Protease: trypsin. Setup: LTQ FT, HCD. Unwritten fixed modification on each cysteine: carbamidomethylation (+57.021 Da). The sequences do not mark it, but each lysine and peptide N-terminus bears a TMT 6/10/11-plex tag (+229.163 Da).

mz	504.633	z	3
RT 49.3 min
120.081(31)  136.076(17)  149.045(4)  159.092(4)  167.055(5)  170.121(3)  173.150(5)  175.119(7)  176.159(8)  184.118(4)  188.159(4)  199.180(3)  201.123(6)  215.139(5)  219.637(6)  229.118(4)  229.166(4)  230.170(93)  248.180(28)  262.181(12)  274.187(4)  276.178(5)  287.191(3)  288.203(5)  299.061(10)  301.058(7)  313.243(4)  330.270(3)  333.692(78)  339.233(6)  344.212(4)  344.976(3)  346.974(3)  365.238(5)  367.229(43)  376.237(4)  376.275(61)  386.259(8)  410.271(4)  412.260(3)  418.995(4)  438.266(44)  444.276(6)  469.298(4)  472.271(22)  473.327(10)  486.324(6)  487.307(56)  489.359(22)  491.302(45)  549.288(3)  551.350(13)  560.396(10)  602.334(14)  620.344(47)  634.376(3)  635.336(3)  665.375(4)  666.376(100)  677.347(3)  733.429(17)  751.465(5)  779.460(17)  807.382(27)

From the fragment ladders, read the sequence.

The precursor has m/z 504.633 and charge 3+, which gives a neutral mass of 1510.877 Da.

The y ions, taken from the C-terminus, build up from water plus a proton (19.018):
y2 491.302: +472.284 = a gap consistent with D + K(+229.16)
y3 620.344: +129.042 = E
y4 733.429: +113.085 = L/I
MH+ - last y ion: 778.46 = an open gap

b series, read from the N-terminus, beginning at a proton (1.007):
b1 367.229: +366.222 = H with the terminal +229.16
b2 438.266: +71.037 = A
b3 551.350: +113.084 = L/I
b4 666.376: +115.026 = D
b5 779.460: +113.084 = L/I

Result: HALDLLE(472.284 Da), incomplete where a mass is shown. Any L could be I.

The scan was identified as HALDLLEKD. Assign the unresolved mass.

472.284 Da is K[+229.1629]D, whose residues add up to 472.285.
Peptide mass: 1510.876 Da (calculated).

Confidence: 0.99
Matched peaks: 184.12 is b1++ | 201.12 is int. LD-CO | 219.64 is b2++ | 229.12 is int. LD | 230.17 is whole tag | 276.18 is b3++ | 333.69 is b4++ | 339.23 is a1 | 367.23 is b1 | 410.27 is a2 | 438.27 is b2 | 469.30 is int. EK-H2O | 472.27 is y6-H2O++ | 487.31 is int. EK | 491.30 is y2 | 551.35 is b3 | 602.33 is y3-H2O | 620.34 is y3 | 666.38 is b4 | 733.43 is y4 | 751.47 is a5 | 779.46 is b5